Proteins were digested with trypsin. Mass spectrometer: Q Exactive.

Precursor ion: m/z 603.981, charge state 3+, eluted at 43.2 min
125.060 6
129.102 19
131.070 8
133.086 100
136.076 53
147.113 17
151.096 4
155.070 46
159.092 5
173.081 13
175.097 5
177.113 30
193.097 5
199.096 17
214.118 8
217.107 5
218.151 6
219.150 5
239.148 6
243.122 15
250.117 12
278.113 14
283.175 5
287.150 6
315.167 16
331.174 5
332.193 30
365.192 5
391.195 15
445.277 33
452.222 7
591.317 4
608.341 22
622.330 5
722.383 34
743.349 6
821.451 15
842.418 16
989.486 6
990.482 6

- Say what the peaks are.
  y1-H2O = 129.102 | imm(Y) = 136.076 | y1 = 147.113 | int. VN = 214.118 | y2 = 218.151 | int. NY-CO = 250.117 | int. NY = 278.113 | y3-NH3 = 315.167 | y3 = 332.193 | b4 = 365.192 | int. NYL = 391.195 | y4 = 445.277 | b5 = 452.222 | y5-NH3 = 591.317 | y5 = 608.341 | b7 = 622.330 | y6 = 722.383 | y7 = 821.451 | b9 = 842.418 | b10 = 989.486 | b10 iso1 = 990.482

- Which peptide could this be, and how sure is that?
  * VAGHSLGYGFVNYLNAK [confident]